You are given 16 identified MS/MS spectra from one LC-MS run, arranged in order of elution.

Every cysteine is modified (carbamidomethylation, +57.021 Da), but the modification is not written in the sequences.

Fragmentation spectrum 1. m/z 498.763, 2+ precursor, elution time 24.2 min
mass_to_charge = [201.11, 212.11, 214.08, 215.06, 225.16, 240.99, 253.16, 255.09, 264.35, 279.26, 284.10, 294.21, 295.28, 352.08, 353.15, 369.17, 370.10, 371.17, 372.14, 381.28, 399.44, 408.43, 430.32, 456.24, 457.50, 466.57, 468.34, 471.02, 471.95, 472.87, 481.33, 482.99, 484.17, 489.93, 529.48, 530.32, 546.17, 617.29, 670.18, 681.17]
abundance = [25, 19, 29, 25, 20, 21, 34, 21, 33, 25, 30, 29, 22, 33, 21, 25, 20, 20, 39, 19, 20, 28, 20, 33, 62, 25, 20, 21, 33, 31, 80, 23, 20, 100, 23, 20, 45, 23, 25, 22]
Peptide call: QAVQLYM(ox)K
Confidence: 90%
Runners-up: none in contention
Formula: C44H73N11O13S; Calculated monoisotopic mass: 995.5110 Da; Share of listed intensity explained: 13%
Ions assigned:
ion	m/z
y2	294.21
y6++	399.44
prec-H2O++	489.93

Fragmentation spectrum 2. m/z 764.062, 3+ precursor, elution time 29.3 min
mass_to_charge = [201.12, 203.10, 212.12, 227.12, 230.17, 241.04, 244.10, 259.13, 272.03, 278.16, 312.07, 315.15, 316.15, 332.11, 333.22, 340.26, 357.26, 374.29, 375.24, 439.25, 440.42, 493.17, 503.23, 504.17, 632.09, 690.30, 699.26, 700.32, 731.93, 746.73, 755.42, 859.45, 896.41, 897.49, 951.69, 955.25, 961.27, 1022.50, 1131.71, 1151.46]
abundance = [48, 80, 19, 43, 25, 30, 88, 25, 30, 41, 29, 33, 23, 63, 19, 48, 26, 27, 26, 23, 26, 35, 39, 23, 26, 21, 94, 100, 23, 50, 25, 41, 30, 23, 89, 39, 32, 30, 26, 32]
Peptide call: EAEENPELVQEAPHTTIVKR
Confidence: 90%
Runners-up: none in contention
Formula: C98H160N28O35; Calculated monoisotopic mass: 2289.1601 Da; Share of listed intensity explained: 24%
Ions assigned:
ion	m/z
b2	201.12
b4++	230.17
b3-H2O	312.07
y12++	690.30
y13++	746.73
y15++	859.45
y8	951.69
y9	1022.50
y10	1151.46

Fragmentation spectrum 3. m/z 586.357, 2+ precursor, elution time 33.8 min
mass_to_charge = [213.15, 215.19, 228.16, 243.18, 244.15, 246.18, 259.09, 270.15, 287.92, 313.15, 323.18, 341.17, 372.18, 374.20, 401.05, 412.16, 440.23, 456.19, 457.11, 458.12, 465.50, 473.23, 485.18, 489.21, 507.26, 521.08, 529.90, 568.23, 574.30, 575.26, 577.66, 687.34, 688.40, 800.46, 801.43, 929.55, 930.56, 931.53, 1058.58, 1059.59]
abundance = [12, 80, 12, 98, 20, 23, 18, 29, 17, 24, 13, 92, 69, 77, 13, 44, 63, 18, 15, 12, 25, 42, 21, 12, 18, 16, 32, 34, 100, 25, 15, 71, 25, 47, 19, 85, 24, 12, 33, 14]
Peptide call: IEELITGLKR
Confidence: 99%
Runners-up: none in contention
Formula: C52H94N14O16; Calculated monoisotopic mass: 1170.6972 Da; Share of listed intensity explained: 60%
Ions assigned:
ion	m/z
a2	215.19
b2	243.18
y5++	287.92
b3	372.18
y7++	401.05
y4-NH3 or y8-H2O++	456.19
y8++	465.50
y4	473.23
b4	485.18
y9++	529.90
y5	574.30
y5 13C	575.26
y6	687.34
y6 13C	688.40
y7	800.46
y7 13C	801.43
y8	929.55
y8 13C	930.56
y9	1058.58
y9 13C	1059.59

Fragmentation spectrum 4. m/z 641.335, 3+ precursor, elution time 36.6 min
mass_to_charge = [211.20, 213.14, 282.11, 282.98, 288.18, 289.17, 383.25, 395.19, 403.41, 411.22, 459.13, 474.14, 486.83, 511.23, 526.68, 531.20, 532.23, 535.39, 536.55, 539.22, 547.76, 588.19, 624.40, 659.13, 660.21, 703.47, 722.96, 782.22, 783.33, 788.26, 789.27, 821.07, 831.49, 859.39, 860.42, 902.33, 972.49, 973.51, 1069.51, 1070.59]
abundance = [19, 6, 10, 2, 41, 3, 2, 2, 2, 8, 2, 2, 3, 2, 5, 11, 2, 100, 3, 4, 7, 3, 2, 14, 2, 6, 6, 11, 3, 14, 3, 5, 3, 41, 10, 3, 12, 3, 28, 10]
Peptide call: (pyro)-QAVPVKWEVAKDEHFR
Confidence: 90%
Runners-up: none in contention
Formula: C89H132N24O24; Calculated monoisotopic mass: 1920.9846 Da; Share of listed intensity explained: 13%
Ions assigned:
ion	m/z
b3	282.11
y13+++	547.76
y10++ or b12-H2O++	659.13
y5	703.47
y11++	722.96
y13++	821.07
y6	831.49
y7	902.33

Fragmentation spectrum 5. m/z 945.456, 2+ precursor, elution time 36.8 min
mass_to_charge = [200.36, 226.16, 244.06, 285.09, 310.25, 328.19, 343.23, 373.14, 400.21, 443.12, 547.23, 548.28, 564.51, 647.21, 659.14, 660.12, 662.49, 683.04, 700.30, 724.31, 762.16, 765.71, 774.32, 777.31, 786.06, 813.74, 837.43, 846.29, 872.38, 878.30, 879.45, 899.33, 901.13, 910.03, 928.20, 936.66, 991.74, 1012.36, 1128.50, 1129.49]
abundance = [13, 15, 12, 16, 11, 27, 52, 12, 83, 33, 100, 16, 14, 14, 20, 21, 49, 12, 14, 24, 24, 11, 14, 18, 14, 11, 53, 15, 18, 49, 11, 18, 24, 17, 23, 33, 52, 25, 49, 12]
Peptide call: AKQDGFDHLTDDFGPVK
Confidence: 99%
Runners-up: none in contention
Formula: C84H124N22O28; Calculated monoisotopic mass: 1888.8955 Da; Share of listed intensity explained: 71%
Ions assigned:
ion	m/z
b3-H2O	310.25
b3	328.19
y3	343.23
y4	400.21
b4	443.12
y5	547.23
y5 13C	548.28
b6	647.21
y6	662.49
y13++	724.31
b7	762.16
b14++	774.32
y7	777.31
b16++	872.38
y8	878.30
y8 13C	879.45
b8	899.33
y16++	910.03
prec-H2O++	936.66
y9	991.74
b9	1012.36
y10	1128.50
y10 13C	1129.49

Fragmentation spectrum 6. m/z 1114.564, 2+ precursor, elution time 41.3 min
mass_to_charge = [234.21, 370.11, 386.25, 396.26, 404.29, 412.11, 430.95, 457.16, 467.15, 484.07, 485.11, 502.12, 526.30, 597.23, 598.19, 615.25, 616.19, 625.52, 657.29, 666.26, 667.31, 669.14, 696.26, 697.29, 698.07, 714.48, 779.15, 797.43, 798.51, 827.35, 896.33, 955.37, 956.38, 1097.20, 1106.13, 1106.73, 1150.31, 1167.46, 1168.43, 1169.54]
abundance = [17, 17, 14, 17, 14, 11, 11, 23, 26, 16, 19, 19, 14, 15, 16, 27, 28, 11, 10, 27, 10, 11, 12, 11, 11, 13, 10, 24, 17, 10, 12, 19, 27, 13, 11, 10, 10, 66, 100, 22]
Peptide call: ASAGTNIVTVFPDSSDRYISK
Confidence: 90%
Runners-up: none in contention
Formula: C97H154N26O34; Calculated monoisotopic mass: 2227.1121 Da; Share of listed intensity explained: 36%
Ions assigned:
ion	m/z
b5-H2O	370.11
b6-H2O	484.07
b6-NH3	485.11
b6	502.12
b7-H2O	597.23
b7-NH3	598.19
b7	615.25
y5	666.26
y5 13C	667.31
b8-H2O	696.26
b10-H2O	896.33
y8	955.37
y10	1167.46

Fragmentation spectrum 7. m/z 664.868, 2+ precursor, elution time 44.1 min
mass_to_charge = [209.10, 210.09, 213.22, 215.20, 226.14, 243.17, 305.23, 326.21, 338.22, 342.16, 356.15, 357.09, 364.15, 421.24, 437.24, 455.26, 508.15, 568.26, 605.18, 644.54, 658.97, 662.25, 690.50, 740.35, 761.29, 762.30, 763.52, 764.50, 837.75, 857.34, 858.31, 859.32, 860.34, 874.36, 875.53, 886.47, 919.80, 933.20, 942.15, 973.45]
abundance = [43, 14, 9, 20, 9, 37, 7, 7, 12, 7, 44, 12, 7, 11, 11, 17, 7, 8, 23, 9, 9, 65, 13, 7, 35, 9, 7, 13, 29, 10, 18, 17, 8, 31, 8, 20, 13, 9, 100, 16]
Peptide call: ELLVLVGPSGCGK
Confidence: 99%
Runners-up: none in contention
Formula: C58H101N15O18S; Calculated monoisotopic mass: 1327.7170 Da; Share of listed intensity explained: 51%
Ions assigned:
ion	m/z
a2	215.20
b2	243.17
b3-H2O	338.22
b3	356.15
b3 13C	357.09
y3	364.15
y4	421.24
b4-H2O	437.24
b4	455.26
y5	508.15
b5	568.26
y6	605.18
y7	662.25
y8	761.29
y8 13C	762.30
y9-NH3	857.34
y9	874.36
y9 13C	875.53
y10	973.45

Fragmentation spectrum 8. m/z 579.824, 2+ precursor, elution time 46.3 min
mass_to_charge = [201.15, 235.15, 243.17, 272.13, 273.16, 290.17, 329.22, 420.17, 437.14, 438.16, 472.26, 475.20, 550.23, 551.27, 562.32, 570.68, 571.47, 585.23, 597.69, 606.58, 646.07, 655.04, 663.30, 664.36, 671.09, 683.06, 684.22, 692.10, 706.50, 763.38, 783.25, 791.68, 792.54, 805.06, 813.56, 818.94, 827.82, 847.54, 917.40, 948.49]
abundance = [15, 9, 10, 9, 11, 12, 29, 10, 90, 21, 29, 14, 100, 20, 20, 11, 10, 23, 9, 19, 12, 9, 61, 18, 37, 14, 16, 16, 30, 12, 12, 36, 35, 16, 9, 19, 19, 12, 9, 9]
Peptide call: (pyro)-QTVYVIPVEK
Confidence: 90%
Runners-up: none in contention
Formula: C55H87N11O16; Calculated monoisotopic mass: 1157.6332 Da; Share of listed intensity explained: 12%
Ions assigned:
ion	m/z
y4	472.26
b4	475.20
prec-H2O++	570.68
y5	585.23
y6	684.22
y7	847.54

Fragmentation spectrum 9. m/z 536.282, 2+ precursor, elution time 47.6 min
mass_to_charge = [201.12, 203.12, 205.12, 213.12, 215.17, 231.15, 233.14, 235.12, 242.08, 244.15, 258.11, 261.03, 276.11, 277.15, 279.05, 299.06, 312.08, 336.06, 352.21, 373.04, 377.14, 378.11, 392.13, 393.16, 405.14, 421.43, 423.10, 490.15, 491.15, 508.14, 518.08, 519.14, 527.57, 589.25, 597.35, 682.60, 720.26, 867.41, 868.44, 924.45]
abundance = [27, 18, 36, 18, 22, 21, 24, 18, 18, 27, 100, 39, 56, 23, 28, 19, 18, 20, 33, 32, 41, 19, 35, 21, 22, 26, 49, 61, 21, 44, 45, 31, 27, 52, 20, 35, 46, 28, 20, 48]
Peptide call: FGFMVITEK
Confidence: 99%
Runners-up: none in contention
Formula: C51H78N10O13S; Calculated monoisotopic mass: 1070.5471 Da; Share of listed intensity explained: 35%
Ions assigned:
ion	m/z
b2	205.12
y2	276.11
b3	352.21
y3	377.14
y4	490.15
y4 13C	491.15
prec-H2O++	527.57
y5	589.25
y6	720.26
y7	867.41
y8	924.45

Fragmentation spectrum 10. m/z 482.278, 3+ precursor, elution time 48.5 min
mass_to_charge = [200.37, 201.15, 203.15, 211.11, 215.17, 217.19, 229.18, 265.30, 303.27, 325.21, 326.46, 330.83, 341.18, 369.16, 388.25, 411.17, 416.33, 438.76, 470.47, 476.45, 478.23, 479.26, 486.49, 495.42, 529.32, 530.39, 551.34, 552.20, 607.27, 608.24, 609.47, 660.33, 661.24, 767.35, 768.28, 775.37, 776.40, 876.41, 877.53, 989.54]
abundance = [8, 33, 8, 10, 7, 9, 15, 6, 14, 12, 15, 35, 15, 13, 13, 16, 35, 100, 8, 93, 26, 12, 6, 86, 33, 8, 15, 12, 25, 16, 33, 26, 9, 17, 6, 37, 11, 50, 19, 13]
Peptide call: QVDIITDMLIKR
Confidence: 99%
Runners-up: none in contention
Formula: C63H113N17O19S; Calculated monoisotopic mass: 1443.8119 Da; Share of listed intensity explained: 72%
Ions assigned:
ion	m/z
b2-NH3	211.11
y4++	265.30
y2	303.27
y8+++ or y5++	330.83
y6++	388.25
y3	416.33
y7++	438.76
prec-H2O+++	476.45
y8-H2O++	486.49
y8++	495.42
y4	529.32
y4 13C	530.39
b5-H2O	551.34
y10++	609.47
y5	660.33
y5 13C	661.24
b7-H2O	767.35
y6	775.37
y6 13C	776.40
y7	876.41
y7 13C	877.53
y8	989.54

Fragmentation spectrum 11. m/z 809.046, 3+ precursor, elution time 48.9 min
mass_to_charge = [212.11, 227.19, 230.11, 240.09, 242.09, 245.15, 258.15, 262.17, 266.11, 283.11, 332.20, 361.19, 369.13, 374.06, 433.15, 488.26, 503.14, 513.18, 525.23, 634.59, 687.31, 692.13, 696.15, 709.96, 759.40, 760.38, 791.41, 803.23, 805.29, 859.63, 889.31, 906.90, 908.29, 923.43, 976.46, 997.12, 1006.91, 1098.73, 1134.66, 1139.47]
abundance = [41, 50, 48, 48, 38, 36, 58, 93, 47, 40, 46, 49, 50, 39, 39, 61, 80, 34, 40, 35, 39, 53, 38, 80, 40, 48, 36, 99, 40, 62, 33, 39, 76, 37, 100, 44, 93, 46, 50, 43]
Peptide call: QTALEAYEHQDYPFEELVDK
Confidence: 90%
Runners-up: none in contention
Formula: C109H157N25O38; Calculated monoisotopic mass: 2424.1121 Da; Share of listed intensity explained: 40%
Ions assigned:
ion	m/z
b2-H2O	212.11
b2	230.11
y2	262.17
b3-H2O	283.11
y3	361.19
b5-H2O	525.23
y11++	692.13
y12++	760.38
prec-H2O+++	803.23
y14++	906.90
y8	976.46
y16++	1006.91
y18++	1098.73
y9	1139.47

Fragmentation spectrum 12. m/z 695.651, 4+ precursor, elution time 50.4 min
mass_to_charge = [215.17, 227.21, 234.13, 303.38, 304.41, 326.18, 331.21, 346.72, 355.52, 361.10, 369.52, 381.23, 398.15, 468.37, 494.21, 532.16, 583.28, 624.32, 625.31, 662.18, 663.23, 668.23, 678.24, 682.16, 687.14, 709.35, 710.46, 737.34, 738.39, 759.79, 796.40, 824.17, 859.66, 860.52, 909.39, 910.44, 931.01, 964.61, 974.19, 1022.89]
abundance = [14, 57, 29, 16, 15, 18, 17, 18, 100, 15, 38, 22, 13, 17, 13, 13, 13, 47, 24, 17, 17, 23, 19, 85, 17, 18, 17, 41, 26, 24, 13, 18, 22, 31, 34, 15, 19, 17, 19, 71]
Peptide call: RLKPEIPEVAENGILIRDEILFSK
Confidence: 99%
Runners-up: none in contention
Formula: C126H211N33O37; Calculated monoisotopic mass: 2778.5644 Da; Share of listed intensity explained: 47%
Ions assigned:
ion	m/z
y2	234.13
b6++	369.52
y3	381.23
b3	398.15
y4	494.21
b9++	532.16
b5	624.32
b5 13C	625.31
b18+++ or y18+++	682.16
b6	737.34
y13++	759.79
y14++	824.17
y15++	859.66
y16++	909.39
b18++	1022.89

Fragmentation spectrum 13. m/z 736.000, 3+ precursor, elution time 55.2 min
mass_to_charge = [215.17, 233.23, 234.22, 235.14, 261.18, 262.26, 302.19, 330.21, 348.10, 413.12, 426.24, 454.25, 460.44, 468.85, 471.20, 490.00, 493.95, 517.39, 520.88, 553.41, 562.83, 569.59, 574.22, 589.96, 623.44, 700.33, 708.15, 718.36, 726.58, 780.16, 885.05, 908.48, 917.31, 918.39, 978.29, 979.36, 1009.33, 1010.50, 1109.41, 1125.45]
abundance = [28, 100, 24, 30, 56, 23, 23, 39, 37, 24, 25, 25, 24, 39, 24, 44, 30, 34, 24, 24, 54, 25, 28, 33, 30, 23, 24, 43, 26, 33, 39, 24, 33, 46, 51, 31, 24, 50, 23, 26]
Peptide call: LFSFNSPFGACPTCDGLGMK
Confidence: 90%
Runners-up: none in contention
Formula: C97H144N24O29S3; Calculated monoisotopic mass: 2204.9693 Da; Share of listed intensity explained: 25%
Ions assigned:
ion	m/z
a2	233.23
b2	261.18
b3	348.10
y10++	569.59
y7	780.16
y9	978.29
y9 13C	979.36

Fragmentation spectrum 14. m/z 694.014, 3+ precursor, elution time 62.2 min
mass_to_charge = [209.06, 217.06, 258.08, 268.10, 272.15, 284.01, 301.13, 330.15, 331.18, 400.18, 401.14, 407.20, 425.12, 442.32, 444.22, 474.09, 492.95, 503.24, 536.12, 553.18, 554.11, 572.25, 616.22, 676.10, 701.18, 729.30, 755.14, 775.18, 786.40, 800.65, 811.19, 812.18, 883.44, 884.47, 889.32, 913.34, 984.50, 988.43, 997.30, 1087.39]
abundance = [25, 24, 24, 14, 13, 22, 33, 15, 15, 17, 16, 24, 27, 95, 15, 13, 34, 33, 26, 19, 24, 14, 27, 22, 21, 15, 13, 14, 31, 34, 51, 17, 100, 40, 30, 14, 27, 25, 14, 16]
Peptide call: (pyro)-QPDTEQEWVTPGLLGDLAK
Confidence: 99%
Runners-up: none in contention
Formula: C93H142N22O32; Calculated monoisotopic mass: 2079.0161 Da; Share of listed intensity explained: 59%
Ions assigned:
ion	m/z
b2	209.06
y3	331.18
b4	425.12
y9++	442.32
y10++	492.95
y5	503.24
b5-H2O	536.12
b5	554.11
y6	616.22
b12++	676.10
y7	729.30
y8	786.40
b7	811.19
b7 13C	812.18
y9	883.44
y9 13C	884.47
y10	984.50
b8	997.30

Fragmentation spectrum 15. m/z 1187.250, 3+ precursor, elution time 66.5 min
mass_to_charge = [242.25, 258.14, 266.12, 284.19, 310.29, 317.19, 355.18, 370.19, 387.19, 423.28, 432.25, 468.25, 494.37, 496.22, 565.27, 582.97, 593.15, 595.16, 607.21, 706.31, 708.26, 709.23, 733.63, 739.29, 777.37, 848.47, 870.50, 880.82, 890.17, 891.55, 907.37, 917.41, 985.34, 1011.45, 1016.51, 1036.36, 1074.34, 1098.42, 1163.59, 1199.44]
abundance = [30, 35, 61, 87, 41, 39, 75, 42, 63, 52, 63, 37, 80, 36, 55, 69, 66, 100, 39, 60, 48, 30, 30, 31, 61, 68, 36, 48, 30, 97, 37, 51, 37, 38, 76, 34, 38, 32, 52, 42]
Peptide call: LQQVDLENALITSDNIYFAQNALDMGADTFTK
Confidence: 90%
Runners-up: none in contention
Formula: C156H243N39O54S; Calculated monoisotopic mass: 3558.7188 Da; Share of listed intensity explained: 14%
Ions assigned:
ion	m/z
b2	242.25
b3	370.19
y4	496.22
y7	739.29
y8	870.50
y9	985.34
b9	1011.45
y10	1098.42

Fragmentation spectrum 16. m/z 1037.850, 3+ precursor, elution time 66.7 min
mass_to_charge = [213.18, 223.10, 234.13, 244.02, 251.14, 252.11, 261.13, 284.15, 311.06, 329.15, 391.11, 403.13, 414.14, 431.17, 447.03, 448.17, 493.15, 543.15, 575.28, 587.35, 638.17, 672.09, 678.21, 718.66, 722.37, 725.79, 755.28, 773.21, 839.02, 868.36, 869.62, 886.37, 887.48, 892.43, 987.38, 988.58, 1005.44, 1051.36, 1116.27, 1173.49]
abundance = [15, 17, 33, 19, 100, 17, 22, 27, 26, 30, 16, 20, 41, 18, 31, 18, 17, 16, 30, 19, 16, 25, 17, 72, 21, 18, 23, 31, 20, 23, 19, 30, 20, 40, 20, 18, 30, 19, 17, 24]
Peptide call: LHYEETITEGFENIPDAFLGLFKGENK
Confidence: 99%
Runners-up: none in contention
Formula: C143H211N33O45; Calculated monoisotopic mass: 3110.5237 Da; Share of listed intensity explained: 65%
Ions assigned:
ion	m/z
a2	223.10
y2-NH3	244.02
b2	251.14
y2	261.13
b3	414.14
y4	447.03
b4	543.15
y5	575.28
b10++	587.35
b5	672.09
y13++	718.66
y6	722.37
b12++	725.79
b6-H2O	755.28
b6	773.21
b14++	839.02
b7-H2O	868.36
b7	886.37
y8	892.43
b8	987.38
y9	1005.44
b10	1173.49

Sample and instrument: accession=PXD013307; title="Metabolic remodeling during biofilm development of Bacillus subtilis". Organism of origin: Bacillus subtilis subsp. subtilis NCIB 3610 = ATCC 6051 = DSM 10. The sample: strain: NCIB 3610; material: pellicle biofilm cells; time: 28 h. The digestion used trypsin. Fragmentation mode: HCD. Fragments were measured at unit resolution, so match them within 0.5 m/z.